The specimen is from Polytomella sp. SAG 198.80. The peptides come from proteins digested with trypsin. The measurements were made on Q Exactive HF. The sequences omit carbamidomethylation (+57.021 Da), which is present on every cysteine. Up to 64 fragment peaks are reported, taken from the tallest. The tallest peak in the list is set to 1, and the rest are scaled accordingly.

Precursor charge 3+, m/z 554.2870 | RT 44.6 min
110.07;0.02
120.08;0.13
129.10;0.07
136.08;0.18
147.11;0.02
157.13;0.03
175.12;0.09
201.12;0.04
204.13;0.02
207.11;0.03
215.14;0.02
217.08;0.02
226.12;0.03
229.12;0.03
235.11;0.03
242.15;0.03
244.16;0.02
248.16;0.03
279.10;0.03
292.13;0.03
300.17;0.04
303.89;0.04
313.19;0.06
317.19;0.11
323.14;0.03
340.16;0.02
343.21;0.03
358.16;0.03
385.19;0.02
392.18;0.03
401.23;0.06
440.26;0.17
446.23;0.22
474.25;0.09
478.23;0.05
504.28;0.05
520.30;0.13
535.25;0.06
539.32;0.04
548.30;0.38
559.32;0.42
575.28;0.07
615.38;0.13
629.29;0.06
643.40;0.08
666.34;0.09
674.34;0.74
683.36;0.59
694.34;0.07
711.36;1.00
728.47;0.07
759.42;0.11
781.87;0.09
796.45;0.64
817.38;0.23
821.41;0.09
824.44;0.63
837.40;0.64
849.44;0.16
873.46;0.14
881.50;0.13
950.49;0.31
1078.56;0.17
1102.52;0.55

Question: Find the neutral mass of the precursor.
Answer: It comes to 1659.839 Da, via (m/z − 1.00728) × 3.

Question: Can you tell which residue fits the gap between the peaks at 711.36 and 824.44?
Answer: Gap: 113.08 | Match: leucine or isoleucine (L/I) | Residue mass: 113.08

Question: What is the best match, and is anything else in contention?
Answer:
#1 RPFFYLYDLEAAR (99%)

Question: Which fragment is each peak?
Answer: b5 711.36 | y6 674.34 | y7 837.40 | a6 796.45 | b6 824.44 | a5 683.36 | b8 1102.52 | y5 559.32 | b4 548.30 | y8 950.49 | y4 446.23 | imm(Y) 136.08 | a4 520.30 | imm(F) 120.08 | y3 317.19 | y1 175.12 | b5-NH3 694.34 | b3 401.23 | y3-NH3 300.17 | internal-LYD 392.18 | internal-DLE 358.16 | internal-YD 279.10

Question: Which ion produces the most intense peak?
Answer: mz=711.36; ion=b5; description=the first 5 residues (RPFFY), charge 1+

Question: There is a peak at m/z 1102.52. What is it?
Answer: m/z 1102.52: b8, the first 8 residues (RPFFYLYD), charge 1+.

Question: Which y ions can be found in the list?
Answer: y1, y3, y4, y5, y6, y7 and y8.